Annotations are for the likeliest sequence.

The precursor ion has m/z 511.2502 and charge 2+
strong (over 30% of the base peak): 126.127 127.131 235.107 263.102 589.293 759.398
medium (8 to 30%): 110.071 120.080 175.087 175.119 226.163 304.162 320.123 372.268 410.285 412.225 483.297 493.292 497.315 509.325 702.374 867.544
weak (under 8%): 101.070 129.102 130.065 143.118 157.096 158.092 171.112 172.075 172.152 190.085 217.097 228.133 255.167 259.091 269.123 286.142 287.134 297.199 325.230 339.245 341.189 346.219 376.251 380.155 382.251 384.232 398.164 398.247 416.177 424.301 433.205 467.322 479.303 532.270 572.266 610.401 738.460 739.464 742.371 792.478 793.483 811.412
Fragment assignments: 175.119 y1 +R, 304.162 y2 +E, 532.270 y4 +VE, 702.374 y6 +LG, 759.398 y7 +G, 263.102 b2 +DF, 320.123 b3 +G, 433.205 b4 +L, 589.293 b6 +GV, 158.092 y1-NH3, 287.134 y2-NH3, 416.177 y3-NH3, 572.266 y5-NH3, 286.142 y5-H2O^2, 742.371 y7-NH3, 235.107 a2, 129.102 internal GV-CO, 143.118 internal GL-CO, 157.096 internal GV, 171.112 internal GL, 228.133 internal GLG, 259.091 internal EE, 120.080 F immonium
What it could be: {"DFGLGVEER": "99%"}
Mods: none | Precursor error: -1.7 ppm | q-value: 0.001 | Protein match: Branched-chain-amino-acid aminotransferase (KCV87_13665, A0AA45LBJ7) | Protein positions: 281-289 | Protein's organism: Actinosynnema pretiosum | Neutral mass: 1020.486 Da | Stretches of unproven order: D1-F2

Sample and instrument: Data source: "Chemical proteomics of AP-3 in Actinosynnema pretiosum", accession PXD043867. Organism(s): Actinosynnema pretiosum. Sample conditions: strain: ATCC 31280; material: mycelium cell lysate; genotype: wild type; extract: photoaffinity probe pull-down, streptavidin enrichment; tmt mix: dead-YNE control probe (126) and QG-YNE AP-3 probe (127). Digestion enzyme: trypsin. The spectra come from Orbitrap Fusion Lumos, and fragmentation was by HCD.